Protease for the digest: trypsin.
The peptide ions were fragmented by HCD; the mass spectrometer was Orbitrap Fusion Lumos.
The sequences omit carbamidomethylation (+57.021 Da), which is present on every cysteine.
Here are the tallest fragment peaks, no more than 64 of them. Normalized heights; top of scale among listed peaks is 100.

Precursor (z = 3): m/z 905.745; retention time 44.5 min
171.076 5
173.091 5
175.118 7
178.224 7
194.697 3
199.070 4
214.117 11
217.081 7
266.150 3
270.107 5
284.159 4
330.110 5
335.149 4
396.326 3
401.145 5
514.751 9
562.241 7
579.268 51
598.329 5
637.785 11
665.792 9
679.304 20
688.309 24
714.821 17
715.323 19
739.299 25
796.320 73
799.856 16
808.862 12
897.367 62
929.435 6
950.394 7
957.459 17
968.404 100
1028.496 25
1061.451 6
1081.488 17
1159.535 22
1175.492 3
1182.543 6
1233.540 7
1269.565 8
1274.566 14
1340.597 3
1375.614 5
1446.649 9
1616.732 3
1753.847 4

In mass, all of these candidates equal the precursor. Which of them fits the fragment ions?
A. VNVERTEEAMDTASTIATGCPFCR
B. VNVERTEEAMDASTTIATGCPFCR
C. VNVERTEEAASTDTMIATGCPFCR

A; VNVERTEEAMDTASTIATGCPFCR.

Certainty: 99%
Fragment ions:
y1	175.118
y2	335.149
y4	579.268
y5	739.299
y6	796.320
y7	897.367
y8	968.404
y9	1081.488
y10	1182.543
y11	1269.565
y12	1340.597
b2	214.117
b5	598.329
b8	957.459
b9	1028.496
b9^2	514.751
b10	1159.535
b11	1274.566
b11^2	637.785
b12	1375.614
b12^2	688.309
b13	1446.649
y4-NH3	562.241
y8-H2O	950.394
b12-H2O^2	679.304
b13-H2O^2	714.821
b15-H2O^2	808.862
int. TA	173.091
int. DT-H2O	199.070
int. DT	217.081
b13-H2O^2 iso1	715.323